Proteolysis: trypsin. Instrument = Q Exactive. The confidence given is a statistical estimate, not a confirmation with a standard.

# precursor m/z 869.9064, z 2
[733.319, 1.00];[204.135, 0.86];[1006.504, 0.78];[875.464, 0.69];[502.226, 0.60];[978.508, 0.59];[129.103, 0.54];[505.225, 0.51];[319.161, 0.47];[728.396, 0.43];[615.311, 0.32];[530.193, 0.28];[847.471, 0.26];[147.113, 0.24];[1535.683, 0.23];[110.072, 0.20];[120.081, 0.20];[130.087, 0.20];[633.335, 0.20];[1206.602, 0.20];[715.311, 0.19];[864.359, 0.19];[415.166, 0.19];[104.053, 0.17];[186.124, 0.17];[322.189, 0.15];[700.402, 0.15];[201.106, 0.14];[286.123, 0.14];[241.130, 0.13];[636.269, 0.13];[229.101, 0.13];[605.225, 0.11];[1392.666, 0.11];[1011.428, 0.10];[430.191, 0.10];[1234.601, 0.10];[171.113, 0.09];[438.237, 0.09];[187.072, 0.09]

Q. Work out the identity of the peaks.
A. 147.113 is y1; 204.135 is y2; 319.161 is y3; 505.225 is y5; 636.269 is y6; 733.319 is y7; 864.359 is y8; 1011.428 is y9; 502.226 is b4; 615.311 is b5; 728.396 is b6; 875.464 is b7; 438.237 is b7++; 1006.504 is b8; 1234.601 is b10; 1535.683 is b13; 129.103 is y1-H2O; 130.087 is y1-NH3; 186.124 is y2-H2O; 430.191 is y4-H2O; 715.311 is y7-H2O; 241.130 is b2-NH3; 700.402 is a6; 847.471 is a7; 978.508 is a8; 1206.602 is a10; 187.072 is int(GE); 201.106 is int(MP-CO); 229.101 is int(MP); 286.123 is int(PMG); 415.166 is int(PMGE); 530.193 is int(PMGED); 104.053 is immonium M; 120.081 is immonium F

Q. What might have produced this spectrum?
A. {"TREDLIFMPMGEDGK": "99%"}

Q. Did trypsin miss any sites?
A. The sequence shows 1: after R2.

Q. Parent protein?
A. Eukaryotic translation initiation factor 3 subunit B (prt-1, Q7S464), residues 74 to 88.